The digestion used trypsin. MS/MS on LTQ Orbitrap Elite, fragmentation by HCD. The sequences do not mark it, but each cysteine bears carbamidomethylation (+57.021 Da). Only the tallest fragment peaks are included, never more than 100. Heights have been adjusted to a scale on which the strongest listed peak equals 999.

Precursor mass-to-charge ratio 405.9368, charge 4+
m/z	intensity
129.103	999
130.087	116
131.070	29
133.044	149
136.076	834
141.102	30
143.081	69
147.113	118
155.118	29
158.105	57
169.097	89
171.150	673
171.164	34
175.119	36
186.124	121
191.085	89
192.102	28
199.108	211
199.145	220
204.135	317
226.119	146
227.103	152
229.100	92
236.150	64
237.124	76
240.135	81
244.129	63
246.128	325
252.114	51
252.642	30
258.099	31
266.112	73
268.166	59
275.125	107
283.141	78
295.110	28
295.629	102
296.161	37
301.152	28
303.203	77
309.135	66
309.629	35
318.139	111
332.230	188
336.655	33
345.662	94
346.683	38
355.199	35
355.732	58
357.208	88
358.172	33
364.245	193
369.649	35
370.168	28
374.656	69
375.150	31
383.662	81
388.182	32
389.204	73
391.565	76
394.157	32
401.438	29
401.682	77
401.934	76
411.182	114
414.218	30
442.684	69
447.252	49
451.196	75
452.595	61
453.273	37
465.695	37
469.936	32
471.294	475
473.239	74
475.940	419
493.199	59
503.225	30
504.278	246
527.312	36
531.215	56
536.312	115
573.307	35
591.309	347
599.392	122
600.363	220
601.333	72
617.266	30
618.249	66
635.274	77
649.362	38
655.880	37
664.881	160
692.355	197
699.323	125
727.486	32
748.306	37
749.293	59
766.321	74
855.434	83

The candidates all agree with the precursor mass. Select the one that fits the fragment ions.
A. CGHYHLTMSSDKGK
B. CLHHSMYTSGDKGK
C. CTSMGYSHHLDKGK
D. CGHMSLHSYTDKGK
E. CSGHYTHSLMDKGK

B; CLHHSMYTSGDKGK. The b and y ions that match come to 4 for A, 16 for B, 4 for C, 4 for D and 4 for E.

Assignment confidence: almost certain, 99%
Peak identities: 129.103: y1-H2O; 130.087: y1-NH3; 133.044: a1; 136.076: immonium Y; 147.113: y1; 158.105: y3-NH3 2+; 186.124: y2-H2O; 204.135: y2; 244.129: y5-NH3 2+; 246.128: a2; 252.642: y5 2+; 296.161: y6 2+; 301.152: int(GDK); 309.135: b5-H2O 2+; 318.139: b5 2+; 332.230: y3; 346.683: y7 2+; 358.172: int(GDKG); 374.656: b6-H2O 2+; 383.662: b6 2+; 388.182: int(SGDK); 401.438: prec-H2O 4+; 401.682: prec-NH3 4+; 401.934: prec-NH3 4+ iso1; 411.182: b3; 447.252: y4; 493.199: int(HHSM); 504.278: y5; 573.307: y6-H2O; 591.309: y6; 617.266: b5-H2O; 635.274: b5; 692.355: y7; 748.306: b6-H2O; 766.321: b6; 855.434: y8